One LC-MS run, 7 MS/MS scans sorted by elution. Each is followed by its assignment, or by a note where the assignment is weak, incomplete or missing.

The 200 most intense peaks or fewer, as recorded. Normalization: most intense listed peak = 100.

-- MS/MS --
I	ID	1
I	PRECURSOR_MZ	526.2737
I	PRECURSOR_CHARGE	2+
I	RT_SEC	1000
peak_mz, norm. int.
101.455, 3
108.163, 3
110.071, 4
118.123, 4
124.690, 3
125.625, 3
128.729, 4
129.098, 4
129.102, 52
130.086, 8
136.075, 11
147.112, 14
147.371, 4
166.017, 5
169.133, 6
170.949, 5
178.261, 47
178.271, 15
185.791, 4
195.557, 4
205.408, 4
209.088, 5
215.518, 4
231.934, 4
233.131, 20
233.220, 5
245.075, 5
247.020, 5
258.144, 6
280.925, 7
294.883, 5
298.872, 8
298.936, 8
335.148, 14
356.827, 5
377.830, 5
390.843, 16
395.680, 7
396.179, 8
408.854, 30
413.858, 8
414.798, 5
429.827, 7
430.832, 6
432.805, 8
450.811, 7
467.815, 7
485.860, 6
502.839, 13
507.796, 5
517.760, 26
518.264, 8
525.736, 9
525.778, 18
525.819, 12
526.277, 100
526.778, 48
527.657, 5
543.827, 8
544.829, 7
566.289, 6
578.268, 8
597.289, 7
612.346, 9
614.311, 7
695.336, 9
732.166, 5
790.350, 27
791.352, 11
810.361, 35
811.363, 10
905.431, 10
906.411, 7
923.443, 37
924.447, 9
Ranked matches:
1. KLDEQYQK | firm, 99%
Interpreted peaks: 147.112 (y1+), 566.289 (y4+), 695.336 (y5+), 810.361 (y6+), 923.443 (y7+), 614.311 (b5+), 905.431 (b7+), 129.102 (y1-H2O+), 130.086 (y1-NH3+), 258.144 (y2-NH3+), 906.411 (y7-NH3+), 597.289 (b5-NH3+), 517.760 (precursor-NH3++), 136.075 (immonium Y), 518.264 (precursor-NH3++ isotope), 811.363 (y6+ isotope), 924.447 (y7+ isotope)

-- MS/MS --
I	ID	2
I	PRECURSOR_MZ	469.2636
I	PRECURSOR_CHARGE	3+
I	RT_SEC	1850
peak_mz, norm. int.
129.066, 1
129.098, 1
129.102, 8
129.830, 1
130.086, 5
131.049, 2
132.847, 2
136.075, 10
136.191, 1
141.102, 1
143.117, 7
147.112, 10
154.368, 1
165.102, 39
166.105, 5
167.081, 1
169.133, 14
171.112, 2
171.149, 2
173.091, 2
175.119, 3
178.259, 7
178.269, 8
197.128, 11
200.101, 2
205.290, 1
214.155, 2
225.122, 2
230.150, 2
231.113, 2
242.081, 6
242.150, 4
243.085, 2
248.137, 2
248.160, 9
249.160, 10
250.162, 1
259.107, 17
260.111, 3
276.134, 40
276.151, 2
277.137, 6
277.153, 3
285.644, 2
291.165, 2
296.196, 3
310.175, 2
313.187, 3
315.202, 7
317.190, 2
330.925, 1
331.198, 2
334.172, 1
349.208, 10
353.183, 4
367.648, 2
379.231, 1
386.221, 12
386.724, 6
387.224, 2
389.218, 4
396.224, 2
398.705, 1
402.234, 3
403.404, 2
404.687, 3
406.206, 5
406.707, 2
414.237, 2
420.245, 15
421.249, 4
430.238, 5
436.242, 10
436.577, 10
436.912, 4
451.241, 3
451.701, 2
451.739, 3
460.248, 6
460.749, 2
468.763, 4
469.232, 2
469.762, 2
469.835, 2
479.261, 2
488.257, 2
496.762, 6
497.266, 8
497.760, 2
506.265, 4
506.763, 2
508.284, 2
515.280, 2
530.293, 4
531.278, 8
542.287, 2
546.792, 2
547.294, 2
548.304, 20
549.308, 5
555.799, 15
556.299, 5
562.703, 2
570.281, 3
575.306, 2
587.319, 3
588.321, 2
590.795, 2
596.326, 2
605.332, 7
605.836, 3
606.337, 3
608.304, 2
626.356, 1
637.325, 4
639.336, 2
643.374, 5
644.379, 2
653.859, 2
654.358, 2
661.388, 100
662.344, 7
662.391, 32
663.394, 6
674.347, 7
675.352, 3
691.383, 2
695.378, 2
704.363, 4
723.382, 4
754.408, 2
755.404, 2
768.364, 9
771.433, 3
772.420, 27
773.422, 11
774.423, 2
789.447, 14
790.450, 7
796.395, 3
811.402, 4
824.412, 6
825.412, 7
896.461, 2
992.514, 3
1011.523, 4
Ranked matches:
1. VPVVSLHSTGNPAK | firm, 98%
Interpreted peaks: 147.112 (y1+), 315.202 (y3+), 587.319 (y6+), 674.347 (y7+), 811.402 (y8+), 406.206 (y8++), 1011.523 (y10+), 506.265 (y10++), 555.799 (y11++), 605.332 (y12++), 653.859 (y13++), 436.242 (y13+++), 197.128 (b2+), 296.196 (b3+), 129.102 (y1-H2O+), 130.086 (y1-NH3+), 285.644 (y6-NH3++), 546.792 (y11-H2O++), 596.326 (y12-H2O++), 169.133 (a2+), 406.707 (y8++ isotope), 436.577 (y13+++ isotope), 436.912 (y13+++ 2nd isotope), 506.763 (y10++ isotope), 547.294 (y11-H2O++ isotope), 556.299 (y11++ isotope), 588.321 (y6+ isotope), 605.836 (y12++ isotope), 606.337 (y12++ 2nd isotope), 654.358 (y13++ isotope), 675.352 (y7+ isotope)
Likely also present: FQLQATTK (2+), giving 248.160 (y2+), 276.134 (b2+), 349.208 (y3+), 389.218 (b3+), 420.245 (y4+), 548.304 (y5+), 661.388 (y6+), 789.447 (y7+)

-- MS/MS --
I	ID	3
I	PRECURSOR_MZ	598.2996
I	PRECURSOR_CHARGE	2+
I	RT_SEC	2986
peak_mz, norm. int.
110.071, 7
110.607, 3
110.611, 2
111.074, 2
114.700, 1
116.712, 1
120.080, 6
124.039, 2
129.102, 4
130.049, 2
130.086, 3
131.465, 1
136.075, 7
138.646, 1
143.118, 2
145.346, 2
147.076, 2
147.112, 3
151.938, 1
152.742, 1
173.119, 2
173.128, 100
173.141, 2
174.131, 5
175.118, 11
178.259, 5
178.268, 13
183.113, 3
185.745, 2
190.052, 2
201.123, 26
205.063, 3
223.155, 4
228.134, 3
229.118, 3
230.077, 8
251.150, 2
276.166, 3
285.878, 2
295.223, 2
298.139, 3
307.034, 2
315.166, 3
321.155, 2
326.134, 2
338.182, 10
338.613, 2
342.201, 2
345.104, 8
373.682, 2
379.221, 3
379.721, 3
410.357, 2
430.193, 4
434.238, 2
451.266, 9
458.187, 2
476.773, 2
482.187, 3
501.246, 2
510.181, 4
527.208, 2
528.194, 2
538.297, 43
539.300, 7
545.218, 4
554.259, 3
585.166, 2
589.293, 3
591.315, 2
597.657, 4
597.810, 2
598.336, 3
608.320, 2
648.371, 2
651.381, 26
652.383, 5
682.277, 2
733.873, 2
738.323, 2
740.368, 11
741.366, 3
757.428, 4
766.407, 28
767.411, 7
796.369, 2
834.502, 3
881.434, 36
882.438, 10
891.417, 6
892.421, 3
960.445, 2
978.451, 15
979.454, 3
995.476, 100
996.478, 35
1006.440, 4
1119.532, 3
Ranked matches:
1. SLNDAVFASGSK | good, 90%
Interpreted peaks: 147.112 (y1+), 766.407 (y8+), 881.434 (y9+), 995.476 (y10+), 201.123 (b2+), 315.166 (b3+), 430.193 (b4+), 129.102 (y1-H2O+), 130.086 (y1-NH3+), 978.451 (y10-NH3+), 183.113 (b2-H2O+), 298.139 (b3-NH3+), 173.128 (a2+), 589.293 (precursor-H2O++), 228.134 (int LN), 230.077 (int ND), 120.080 (immonium F), 174.131 (a2+ isotope), 767.411 (y8+ isotope), 882.438 (y9+ isotope), 979.454 (y10-NH3+ isotope), 996.478 (y10+ isotope)

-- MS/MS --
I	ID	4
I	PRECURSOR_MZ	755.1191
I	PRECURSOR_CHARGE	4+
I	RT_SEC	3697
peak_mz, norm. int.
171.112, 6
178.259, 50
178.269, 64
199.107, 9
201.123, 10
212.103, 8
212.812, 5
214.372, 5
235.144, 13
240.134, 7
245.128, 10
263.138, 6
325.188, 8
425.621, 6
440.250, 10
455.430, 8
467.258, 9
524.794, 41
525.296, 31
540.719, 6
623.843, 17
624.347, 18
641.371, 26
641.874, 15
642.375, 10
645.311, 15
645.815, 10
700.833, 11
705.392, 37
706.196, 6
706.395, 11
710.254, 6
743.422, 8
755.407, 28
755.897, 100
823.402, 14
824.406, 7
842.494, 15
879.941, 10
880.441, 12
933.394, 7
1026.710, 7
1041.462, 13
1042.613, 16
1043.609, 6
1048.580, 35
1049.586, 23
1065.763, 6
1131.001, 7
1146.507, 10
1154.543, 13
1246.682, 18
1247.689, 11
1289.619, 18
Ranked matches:
1. DTGEGYQAPNIILDIQPGGNHVIEDSHK | tentative, 60%
Interpreted peaks: 1289.619 (y12+), 645.311 (y12++), 823.402 (y15++), 879.941 (y16++), 1146.507 (b11+), 700.833 (y13-NH3++), 645.815 (y12++ isotope), 880.441 (y16++ isotope)

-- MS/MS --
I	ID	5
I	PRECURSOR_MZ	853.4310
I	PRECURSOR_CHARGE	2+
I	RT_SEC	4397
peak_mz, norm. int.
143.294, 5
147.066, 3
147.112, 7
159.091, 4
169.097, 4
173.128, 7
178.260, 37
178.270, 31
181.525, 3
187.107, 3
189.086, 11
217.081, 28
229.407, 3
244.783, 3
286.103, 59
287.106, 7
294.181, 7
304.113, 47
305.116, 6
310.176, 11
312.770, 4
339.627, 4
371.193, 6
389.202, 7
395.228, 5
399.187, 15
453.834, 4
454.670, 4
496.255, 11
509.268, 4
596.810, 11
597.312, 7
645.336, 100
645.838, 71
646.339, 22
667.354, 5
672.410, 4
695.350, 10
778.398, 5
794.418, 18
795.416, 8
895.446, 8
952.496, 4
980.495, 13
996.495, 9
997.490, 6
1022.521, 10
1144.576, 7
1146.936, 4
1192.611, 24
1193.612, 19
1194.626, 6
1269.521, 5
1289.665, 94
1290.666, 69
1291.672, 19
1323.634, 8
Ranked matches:
1. SESLPPVTNWVWYK | firm, 99%
Interpreted peaks: 147.112 (y1+), 310.176 (y2+), 496.255 (y3+), 895.446 (y6+), 996.495 (y7+), 1192.611 (y9+), 596.810 (y9++), 1289.665 (y10+), 645.336 (y10++), 217.081 (b2+), 304.113 (b3+), 286.103 (b3-H2O+), 399.187 (b4-H2O+), 189.086 (a2+), 294.181 (int PPV), 395.228 (int SLPP), 509.268 (int PPVTN), 695.350 (int PPVTNW), 159.091 (immonium W), 287.106 (b3-H2O+ isotope), 305.116 (b3+ isotope), 597.312 (y9++ isotope), 645.838 (y10++ isotope), 646.339 (y10++ 2nd isotope), 997.490 (y7+ isotope), 1193.612 (y9+ isotope), 1194.626 (y9+ 2nd isotope), 1290.666 (y10+ isotope), 1291.672 (y10+ 2nd isotope)

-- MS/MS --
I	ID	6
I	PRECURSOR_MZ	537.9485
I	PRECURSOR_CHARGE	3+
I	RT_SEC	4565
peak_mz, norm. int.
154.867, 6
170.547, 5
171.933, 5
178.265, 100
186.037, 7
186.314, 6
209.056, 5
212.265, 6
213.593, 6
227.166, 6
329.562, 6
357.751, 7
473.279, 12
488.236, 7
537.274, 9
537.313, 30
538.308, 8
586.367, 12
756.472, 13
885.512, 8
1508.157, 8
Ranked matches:
1. EQAPDSVEGLLNALR | good, 90%
Interpreted peaks: 473.279 (y4+), 586.367 (y5+), 756.472 (y7+), 885.512 (y8+)

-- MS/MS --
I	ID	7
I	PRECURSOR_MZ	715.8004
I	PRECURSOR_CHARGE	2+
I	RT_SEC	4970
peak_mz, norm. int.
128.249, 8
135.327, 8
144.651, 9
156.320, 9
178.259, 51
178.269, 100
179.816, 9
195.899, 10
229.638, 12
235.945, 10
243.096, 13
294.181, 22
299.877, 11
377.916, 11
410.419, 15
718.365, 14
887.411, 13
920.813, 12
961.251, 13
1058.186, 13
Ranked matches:
1. C(+57.02)EC(+57.02)SQC(+57.02)GRVFK | tentative, 60%
Interpreted peaks: 294.181 (y2+)

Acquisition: Baboons were injected in the striatum with small or large alpha-synuclein proteopathic seeds purified from Parkinson's disease brains to study prion-like spreading in primates. Proteomics of the putamen (local) and entorhinal cortex (distant) was performed to assess temporal and spatial responses to seed injection. Putamen and entorhinal cortex patches lysed in RIPA; 5 µg protein short SDS-PAGE, in-gel trypsin digestion, peptide extraction; label-free LC-MS/MS on Orbitrap Fusion Lumos. The sample: organism: Papio (baboon). Digestion: trypsin. Recorded with HCD fragmentation (instrument: Orbitrap Fusion Lumos).